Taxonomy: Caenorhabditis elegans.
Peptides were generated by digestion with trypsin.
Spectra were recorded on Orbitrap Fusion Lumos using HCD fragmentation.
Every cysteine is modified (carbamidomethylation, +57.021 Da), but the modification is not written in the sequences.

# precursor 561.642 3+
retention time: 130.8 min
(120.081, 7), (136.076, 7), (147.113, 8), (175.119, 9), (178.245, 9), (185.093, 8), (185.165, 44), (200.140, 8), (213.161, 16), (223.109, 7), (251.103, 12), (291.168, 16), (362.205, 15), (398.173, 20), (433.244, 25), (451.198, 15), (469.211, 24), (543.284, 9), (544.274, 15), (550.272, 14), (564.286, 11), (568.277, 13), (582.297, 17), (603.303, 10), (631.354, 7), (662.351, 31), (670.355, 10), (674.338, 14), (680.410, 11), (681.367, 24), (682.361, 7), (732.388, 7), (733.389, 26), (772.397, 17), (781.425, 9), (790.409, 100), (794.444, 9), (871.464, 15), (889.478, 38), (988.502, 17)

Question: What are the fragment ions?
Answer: y1 147.113, y3 291.168, y4 362.205, y5 433.244, y7 662.351, y8 733.389, y9 790.409, y10 889.478, b2 213.161, b6 681.367, b7 794.444, y6-H2O 543.284, y6-NH3 544.274, y9-H2O 772.397, y10-H2O 871.464, a2 185.165, internal-SY-CO 223.109, internal-SY 251.103, internal-SYF 398.173, internal-SYFA 469.211, immonium F 120.081, immonium Y 136.076

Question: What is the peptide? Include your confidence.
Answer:
1. VISYFAIVGATQAASGK, 99%
Probably co-isolated: NIKPQVLSEMISNLAYQHR (4+), giving y1 175.119, y4 603.303, y5 674.338, b6 680.410, y8 988.502